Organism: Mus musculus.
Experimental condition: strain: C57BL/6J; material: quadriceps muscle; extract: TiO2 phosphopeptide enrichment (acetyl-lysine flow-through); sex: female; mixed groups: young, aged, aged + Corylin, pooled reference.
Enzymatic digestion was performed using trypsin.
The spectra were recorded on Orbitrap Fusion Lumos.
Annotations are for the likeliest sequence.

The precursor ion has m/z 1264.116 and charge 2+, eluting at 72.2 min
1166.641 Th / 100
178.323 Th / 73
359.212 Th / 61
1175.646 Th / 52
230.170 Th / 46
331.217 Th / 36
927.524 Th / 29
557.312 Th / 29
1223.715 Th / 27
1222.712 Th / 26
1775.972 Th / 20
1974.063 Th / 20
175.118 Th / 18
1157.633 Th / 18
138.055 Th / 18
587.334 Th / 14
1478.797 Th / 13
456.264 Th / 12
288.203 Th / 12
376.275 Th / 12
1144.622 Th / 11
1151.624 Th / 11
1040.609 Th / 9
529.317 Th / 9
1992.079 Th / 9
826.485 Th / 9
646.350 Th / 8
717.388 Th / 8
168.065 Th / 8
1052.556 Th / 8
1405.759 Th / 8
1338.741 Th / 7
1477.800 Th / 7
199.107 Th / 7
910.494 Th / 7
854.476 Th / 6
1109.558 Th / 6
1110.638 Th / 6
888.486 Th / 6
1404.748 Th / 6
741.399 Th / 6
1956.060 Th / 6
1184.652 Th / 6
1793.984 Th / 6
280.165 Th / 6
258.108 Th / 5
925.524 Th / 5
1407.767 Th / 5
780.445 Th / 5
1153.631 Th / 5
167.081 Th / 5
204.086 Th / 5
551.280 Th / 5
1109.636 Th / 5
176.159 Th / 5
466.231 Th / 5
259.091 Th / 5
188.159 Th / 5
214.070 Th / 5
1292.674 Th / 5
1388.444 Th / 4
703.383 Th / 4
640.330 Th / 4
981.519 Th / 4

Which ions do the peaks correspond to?
175.118: y1 | 288.203: y2 | 646.350: y5 | 717.388: y6 | 927.524: y8 | 1040.609: y9 | 359.212: b1 | 456.264: b2 | 557.312: b3 | 741.399: b5 | 854.476: b6 | 925.524: b7 | 910.494: y8-17 | 1109.636: y10-98 | 1222.712: y11-98 | 1109.558: b9-98 | 331.217: a1 | 529.317: a3 | 826.485: a6 | 640.330: internal-PIATQE | 230.170: whole tag | 1110.638: y10-98+i | 1223.715: y11-98+i

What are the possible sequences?
[TMT6plex]-EPTPSIAS[Phospho]DIS[Phospho]LPIATQELR
Est. probability: 99%

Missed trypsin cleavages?
No missed cleavages.